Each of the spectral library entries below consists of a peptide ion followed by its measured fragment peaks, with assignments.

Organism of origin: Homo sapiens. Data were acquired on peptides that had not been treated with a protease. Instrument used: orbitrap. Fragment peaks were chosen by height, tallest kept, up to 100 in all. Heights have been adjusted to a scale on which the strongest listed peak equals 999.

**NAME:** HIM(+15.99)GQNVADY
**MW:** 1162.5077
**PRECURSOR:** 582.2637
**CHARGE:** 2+
MZ:81.6377, relInt:12
MZ:84.0453, relInt:69, ion:Imm-Q-NH3
MZ:84.0816, relInt:329
MZ:86.0969, relInt:137, ion:Imm-L/I
MZ:87.0565, relInt:95, ion:Imm-N
MZ:88.0401, relInt:71, ion:Imm-D
MZ:91.0551, relInt:13
MZ:101.0716, relInt:13, ion:Imm-Q
MZ:101.1083, relInt:14
MZ:102.0553, relInt:37
MZ:106.0504, relInt:40
MZ:110.0718, relInt:267, ion:Imm-H
MZ:115.0866, relInt:22
MZ:119.0492, relInt:29
MZ:120.0811, relInt:119
MZ:129.0662, relInt:15
MZ:129.1026, relInt:376
MZ:132.1023, relInt:23
MZ:136.0758, relInt:551, ion:Imm-Y
MZ:138.0666, relInt:15
MZ:141.0659, relInt:18
MZ:144.0657, relInt:60
MZ:145.7760, relInt:21
MZ:147.0796, relInt:15
MZ:147.4676, relInt:14
MZ:159.0751, relInt:25, ion:int AD-CO
MZ:165.0551, relInt:254
MZ:169.0987, relInt:22
MZ:171.0770, relInt:17
MZ:171.1133, relInt:19, ion:int VA
MZ:173.5468, relInt:15
MZ:182.0816, relInt:759, ion:y1
MZ:184.0735, relInt:14
MZ:185.0557, relInt:15
MZ:186.1238, relInt:53, ion:int NV-CO
MZ:187.0714, relInt:114, ion:int AD
MZ:187.1082, relInt:17
MZ:189.0874, relInt:98
MZ:199.0720, relInt:24
MZ:201.1230, relInt:38
MZ:209.1035, relInt:30
MZ:209.1407, relInt:80
MZ:213.0858, relInt:15
MZ:214.1184, relInt:17, ion:int NV
MZ:217.0818, relInt:26
MZ:220.1839, relInt:59
MZ:223.1559, relInt:111, ion:a2
MZ:226.1566, relInt:20
MZ:237.0860, relInt:34
MZ:237.1339, relInt:41
MZ:241.0898, relInt:16
MZ:251.1031, relInt:161
MZ:251.1501, relInt:89, ion:b2
MZ:262.0709, relInt:75
MZ:269.1141, relInt:101
MZ:279.0982, relInt:62, ion:y2-H2O
MZ:283.1038, relInt:25
MZ:286.1402, relInt:51, ion:int VAD
MZ:292.1368, relInt:40, ion:b5++
MZ:297.1083, relInt:387, ion:y2
MZ:316.1780, relInt:56
MZ:324.1313, relInt:21
MZ:337.1504, relInt:32
MZ:340.6484, relInt:18, ion:b6-NH3++
MZ:349.6616, relInt:17
MZ:367.6685, relInt:33
MZ:368.1461, relInt:22, ion:y3
MZ:376.1828, relInt:60
MZ:380.1754, relInt:36, ion:b3-H2O
MZ:384.6947, relInt:20
MZ:388.4047, relInt:19
MZ:399.1926, relInt:64
MZ:437.2140, relInt:19
MZ:438.1798, relInt:18
MZ:455.2031, relInt:18, ion:b4
MZ:458.5219, relInt:19
MZ:472.2352, relInt:26
MZ:483.7045, relInt:19
MZ:546.2332, relInt:44
MZ:633.3125, relInt:46, ion:b6-CH4SO
MZ:654.2428, relInt:29
MZ:680.2889, relInt:43, ion:b6-NH3
MZ:697.3082, relInt:999, ion:b6
MZ:704.3813, relInt:36
MZ:713.1475, relInt:24
MZ:732.3748, relInt:107, ion:b7-CH4SO
MZ:749.3201, relInt:24
MZ:767.3209, relInt:31
MZ:768.3784, relInt:44, ion:a7
MZ:795.3663, relInt:138
MZ:796.3796, relInt:213, ion:b7
MZ:803.4177, relInt:75, ion:b8-CH4SO
MZ:867.4197, relInt:160, ion:b8
MZ:868.4069, relInt:31
MZ:896.3690, relInt:39
MZ:918.4333, relInt:52
MZ:959.6876, relInt:27
MZ:982.4290, relInt:168
Certainty: confident

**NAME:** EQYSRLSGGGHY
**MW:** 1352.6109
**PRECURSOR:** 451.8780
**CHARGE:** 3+
MZ:101.0717, relInt:21, ion:Imm-Q
MZ:102.0555, relInt:194, ion:a1
MZ:104.0532, relInt:16
MZ:110.0719, relInt:979, ion:Imm-H
MZ:112.0870, relInt:28, ion:Imm-R-NH3
MZ:112.1010, relInt:13
MZ:115.0868, relInt:21
MZ:119.0495, relInt:35
MZ:120.0811, relInt:78
MZ:129.0661, relInt:595
MZ:129.1027, relInt:337
MZ:130.0496, relInt:18
MZ:136.0760, relInt:999, ion:Imm-Y
MZ:146.3983, relInt:17
MZ:147.0767, relInt:76
MZ:156.0767, relInt:14
MZ:165.0546, relInt:84
MZ:167.0803, relInt:20
MZ:167.0945, relInt:22
MZ:171.0995, relInt:15
MZ:179.7431, relInt:13
MZ:182.0817, relInt:175, ion:y1
MZ:183.1138, relInt:92, ion:int LS-H2O
MZ:186.1240, relInt:32
MZ:187.1088, relInt:127
MZ:195.0765, relInt:72
MZ:197.1285, relInt:263
MZ:201.1238, relInt:85, ion:int LS
MZ:212.1029, relInt:152
MZ:215.1040, relInt:14
MZ:215.1396, relInt:96
MZ:220.2939, relInt:25
MZ:223.0725, relInt:99
MZ:223.1076, relInt:25
MZ:225.1237, relInt:15
MZ:227.1143, relInt:32
MZ:235.1206, relInt:28
MZ:240.0986, relInt:362, ion:b2-H2O
MZ:240.1347, relInt:26
MZ:241.0812, relInt:24, ion:b2-NH3
MZ:244.1400, relInt:23, ion:int SR
MZ:246.9154, relInt:13
MZ:247.1091, relInt:40
MZ:252.1123, relInt:15
MZ:258.1095, relInt:31, ion:b2
MZ:281.1353, relInt:71
MZ:301.1295, relInt:14, ion:y2-H2O
MZ:304.7632, relInt:18
MZ:309.1320, relInt:97, ion:int GGGH
MZ:319.1399, relInt:169, ion:y2
MZ:341.1242, relInt:19
MZ:358.1413, relInt:125
MZ:362.6963, relInt:104
MZ:368.1708, relInt:53
MZ:373.1733, relInt:18
MZ:376.1608, relInt:20, ion:y3
MZ:376.6944, relInt:52
MZ:385.6993, relInt:19
MZ:386.1367, relInt:19
MZ:396.1639, relInt:67
MZ:402.1945, relInt:16
MZ:407.2050, relInt:21, ion:int YSR
MZ:411.2203, relInt:28
MZ:423.7134, relInt:28, ion:y8++
MZ:426.2415, relInt:17
MZ:433.1824, relInt:51, ion:y4
MZ:435.2235, relInt:33
MZ:444.2293, relInt:202
MZ:456.2168, relInt:16
MZ:467.2303, relInt:300, ion:y9++
MZ:485.2626, relInt:36
MZ:490.2022, relInt:215, ion:y5
MZ:499.7455, relInt:77
MZ:509.2522, relInt:34
MZ:511.9943, relInt:19
MZ:518.2380, relInt:29, ion:b10++
MZ:526.2545, relInt:25
MZ:528.2917, relInt:28
MZ:539.7582, relInt:31, ion:y10-H2O++
MZ:559.2269, relInt:21, ion:y6-H2O
MZ:577.2344, relInt:192, ion:y6
MZ:595.2794, relInt:20
MZ:602.3154, relInt:31
MZ:604.2876, relInt:34, ion:y11-NH3++
MZ:615.3175, relInt:194
MZ:629.2665, relInt:130
MZ:646.2924, relInt:157, ion:b5-H2O
MZ:654.3436, relInt:31
MZ:687.3783, relInt:23
MZ:690.3217, relInt:37, ion:y7
MZ:750.3890, relInt:95
MZ:765.3755, relInt:98
MZ:778.3856, relInt:420
MZ:844.2960, relInt:27
MZ:889.4239, relInt:49
MZ:896.4715, relInt:75
MZ:915.4442, relInt:192, ion:y9-H2O
MZ:1069.4573, relInt:23
MZ:1096.5193, relInt:404, ion:y10
MZ:1353.6276, relInt:370
Certainty: confident

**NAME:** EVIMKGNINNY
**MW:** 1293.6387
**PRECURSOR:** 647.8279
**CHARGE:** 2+
MZ:102.0550, relInt:39, ion:a1
MZ:104.0531, relInt:79, ion:Imm-M
MZ:110.0718, relInt:178
MZ:119.0495, relInt:30
MZ:120.0811, relInt:33
MZ:121.9987, relInt:18
MZ:123.4690, relInt:17
MZ:129.1026, relInt:276
MZ:136.0760, relInt:815, ion:Imm-Y
MZ:156.1021, relInt:18
MZ:160.7836, relInt:19
MZ:165.0544, relInt:94
MZ:169.1338, relInt:30
MZ:182.0814, relInt:185, ion:y1
MZ:183.1126, relInt:289
MZ:184.0728, relInt:24
MZ:201.1235, relInt:999, ion:a2
MZ:209.1400, relInt:193
MZ:211.1078, relInt:142, ion:b2-H2O
MZ:212.0659, relInt:37
MZ:216.0635, relInt:38
MZ:217.1372, relInt:27
MZ:220.3255, relInt:76
MZ:229.0935, relInt:102, ion:int NN
MZ:229.1186, relInt:482, ion:b2
MZ:237.0889, relInt:42
MZ:237.1340, relInt:120
MZ:250.1196, relInt:30
MZ:260.1432, relInt:135, ion:int MK
MZ:261.0933, relInt:19
MZ:261.3031, relInt:19
MZ:262.0714, relInt:111
MZ:278.1111, relInt:25, ion:y2-H2O
MZ:279.0988, relInt:160, ion:y2-NH3
MZ:294.2247, relInt:23
MZ:296.1237, relInt:152, ion:y2
MZ:296.1982, relInt:49
MZ:298.3792, relInt:19
MZ:304.3730, relInt:23
MZ:324.1910, relInt:181, ion:b3-H2O
MZ:330.1090, relInt:32
MZ:342.2019, relInt:128, ion:b3
MZ:376.1147, relInt:49
MZ:379.2294, relInt:26
MZ:393.1409, relInt:60, ion:y3-NH3
MZ:413.2527, relInt:25, ion:int KGNI
MZ:510.2639, relInt:39
MZ:527.2773, relInt:55
MZ:544.2881, relInt:109
MZ:625.2927, relInt:34
MZ:642.3257, relInt:48
MZ:657.3724, relInt:59
MZ:658.3389, relInt:46
MZ:667.3529, relInt:31
MZ:754.3904, relInt:161, ion:b7-H2O
MZ:755.3722, relInt:82, ion:b7-NH3
MZ:756.3315, relInt:59
MZ:772.3881, relInt:43, ion:b7
MZ:773.3662, relInt:82
MZ:805.3824, relInt:47, ion:y7-NH3
MZ:822.4104, relInt:162, ion:y7
MZ:868.4501, relInt:50, ion:b8-NH3
MZ:869.4243, relInt:40
MZ:885.4788, relInt:60, ion:b8
MZ:886.4534, relInt:93
MZ:891.4039, relInt:50
MZ:936.4326, relInt:84, ion:y8-NH3
MZ:953.4552, relInt:113, ion:y8
MZ:999.5239, relInt:34, ion:b9
MZ:1049.5061, relInt:63, ion:y9-NH3
MZ:1058.4811, relInt:351
MZ:1066.5408, relInt:142, ion:y9
MZ:1096.5315, relInt:41, ion:b10-NH3
MZ:1097.5581, relInt:42
MZ:1114.5449, relInt:135
Certainty: confident